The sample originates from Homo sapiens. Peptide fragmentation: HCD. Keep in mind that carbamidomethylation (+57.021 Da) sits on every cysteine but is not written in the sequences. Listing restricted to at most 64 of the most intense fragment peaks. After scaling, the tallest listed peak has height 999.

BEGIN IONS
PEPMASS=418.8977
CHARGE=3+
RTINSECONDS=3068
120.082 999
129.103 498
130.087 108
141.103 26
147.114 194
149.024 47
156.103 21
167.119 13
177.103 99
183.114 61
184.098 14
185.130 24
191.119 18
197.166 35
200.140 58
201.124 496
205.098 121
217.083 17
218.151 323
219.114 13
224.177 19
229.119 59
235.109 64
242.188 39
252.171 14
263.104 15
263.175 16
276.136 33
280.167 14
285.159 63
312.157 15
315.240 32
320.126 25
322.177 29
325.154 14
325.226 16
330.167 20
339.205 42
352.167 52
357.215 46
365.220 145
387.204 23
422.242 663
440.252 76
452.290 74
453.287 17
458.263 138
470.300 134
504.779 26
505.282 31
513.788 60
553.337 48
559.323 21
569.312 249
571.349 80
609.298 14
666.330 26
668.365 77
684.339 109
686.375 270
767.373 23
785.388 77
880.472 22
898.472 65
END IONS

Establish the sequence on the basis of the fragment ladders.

Neutral mass 1253.671 Da (precursor m/z 418.8977, 3+).

Stepping through the y ions from the C-terminus, beginning from water plus a proton (19.018):
y1 147.114: +128.096 = K
y2 218.151: +71.037 = A
y3 365.220: +147.069 = F
y4 422.242: +57.022 = G
y5 569.312: +147.070 = F
y6 684.339: +115.027 = D
y7 785.388: +101.049 = T
y8 898.472: +113.084 = L/I
The whole peptide (MH+) lies 356.21 above the last y ion, matching an unresolved gap

Starting from a proton (1.007), the b series reads from the N-terminus:
b2 229.119: +228.112 = a gap that could be D + L/I, or E + V, or M + P
b3 357.215: +128.096 = K
b4 470.300: +113.085 = L/I
b5 571.349: +101.049 = T
b6 686.375: +115.026 = D

Putting the steps together: (228.112 Da)KLTDFGFAK. This is not a full sequence. Leu and Ile weigh the same, so both are written L.

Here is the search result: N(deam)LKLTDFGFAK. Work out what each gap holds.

The gap of 228.112 is N(deam)L, calculated 228.111.
The whole peptide comes to 1253.666 Da, against 1253.671 measured.

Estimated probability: 0.99
Explained peaks:
120.082 → immonium F
129.103 → y1-H2O
130.087 → y1-NH3
147.114 → y1
177.103 → int(FG-CO)
183.114 → y3++
191.119 → int(FA-CO)
200.140 → y2-H2O
201.124 → a2
205.098 → int(FG)
217.083 → int(TD)
218.151 → y2
219.114 → int(FA)
229.119 → b2
235.109 → int(DF-CO)
242.188 → int(LK)
263.104 → int(DF)
276.136 → int(GFA)
285.159 → y5++
312.157 → int(LTD-H2O)
320.126 → int(DFG)
330.167 → int(LTD)
339.205 → b3-H2O
352.167 → int(FGF)
357.215 → b3
365.220 → y3
422.242 → y4
452.290 → b4-H2O
458.263 → int(KLTD)
470.300 → b4
504.779 → y9-H2O++
505.282 → y9-H2O++ iso1
513.788 → y9++
553.337 → b5-H2O
569.312 → y5
571.349 → b5
666.330 → y6-H2O
668.365 → b6-H2O
684.339 → y6
686.375 → b6
767.373 → y7-H2O
785.388 → y7
898.472 → y8